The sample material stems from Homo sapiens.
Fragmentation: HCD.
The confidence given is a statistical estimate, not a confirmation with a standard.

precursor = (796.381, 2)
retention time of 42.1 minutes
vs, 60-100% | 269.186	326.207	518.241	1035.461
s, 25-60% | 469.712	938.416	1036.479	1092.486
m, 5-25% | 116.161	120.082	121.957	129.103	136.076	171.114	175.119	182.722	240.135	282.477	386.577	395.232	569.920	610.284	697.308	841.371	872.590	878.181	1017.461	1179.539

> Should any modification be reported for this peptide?
Yes. What should be reported: acetylation on the N-terminus.

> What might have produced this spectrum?
[Acetyl]-LLGSSGPPGSSSSSSSR (secure, 99%)

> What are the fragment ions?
{"y1": 175.12, "y6": 610.28, "y7": 697.31, "y9": 841.37, "y10": 938.42, "y10(2+)": 469.71, "y11": 1035.46, "y11(2+)": 518.24, "y12": 1092.49, "y13": 1179.54, "b2": 269.19, "b3": 326.21, "y11-H2O": 1017.46, "b4-H2O": 395.23, "LG internal": 171.11}

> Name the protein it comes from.
Proteasomal ubiquitin receptor ADRM1 (ADRM1, Q16186), residues 194 to 210.

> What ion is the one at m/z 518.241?
m/z 518.241 is identified as y11(2+), representing the last 11 residues (PPGSSSSSSSR), charge 2+.